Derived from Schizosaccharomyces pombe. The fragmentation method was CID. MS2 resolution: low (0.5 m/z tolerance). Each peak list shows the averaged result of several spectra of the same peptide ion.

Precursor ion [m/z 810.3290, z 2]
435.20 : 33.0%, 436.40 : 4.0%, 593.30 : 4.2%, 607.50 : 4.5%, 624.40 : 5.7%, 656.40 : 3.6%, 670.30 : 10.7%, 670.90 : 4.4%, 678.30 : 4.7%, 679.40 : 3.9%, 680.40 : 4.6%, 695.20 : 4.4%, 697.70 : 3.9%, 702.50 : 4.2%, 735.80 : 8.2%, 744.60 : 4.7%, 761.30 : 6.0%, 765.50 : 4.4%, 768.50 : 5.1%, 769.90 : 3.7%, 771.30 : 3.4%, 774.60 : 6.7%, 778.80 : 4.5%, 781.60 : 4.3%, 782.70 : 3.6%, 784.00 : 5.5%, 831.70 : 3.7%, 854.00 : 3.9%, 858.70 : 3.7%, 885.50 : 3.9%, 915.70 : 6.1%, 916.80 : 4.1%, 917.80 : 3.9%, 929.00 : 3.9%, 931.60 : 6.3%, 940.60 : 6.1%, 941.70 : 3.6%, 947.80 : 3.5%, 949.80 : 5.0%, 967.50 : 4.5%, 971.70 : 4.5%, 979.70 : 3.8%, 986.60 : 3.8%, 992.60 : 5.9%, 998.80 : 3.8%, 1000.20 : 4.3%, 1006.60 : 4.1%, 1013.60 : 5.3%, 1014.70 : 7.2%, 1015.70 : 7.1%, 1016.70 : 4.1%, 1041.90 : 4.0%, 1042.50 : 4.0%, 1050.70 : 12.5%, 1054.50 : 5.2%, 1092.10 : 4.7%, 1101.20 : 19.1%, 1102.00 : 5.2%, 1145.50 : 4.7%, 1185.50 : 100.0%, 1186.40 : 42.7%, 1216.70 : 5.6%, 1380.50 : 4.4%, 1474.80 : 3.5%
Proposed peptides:
1. APAGPPGM[Oxidation]GGMGGMPGMM - low
2. APAGPPGMGGM[Oxidation]GGMPGMM - very low
Localization is not certain.
Protein: Heat shock protein 60, mitochondrial (hsp60, Q09864)
Protein positions: 565-582
Peak annotations, taking the likeliest candidate: 1185.50 -> b14 | 1186.40 -> b14 isotope | 435.20 -> y4 | 940.60 -> b11 | 1054.50 -> b13 | 680.40 -> y7 | 1380.50 -> y15 | 436.40 -> y4 isotope | 941.70 -> b11 isotope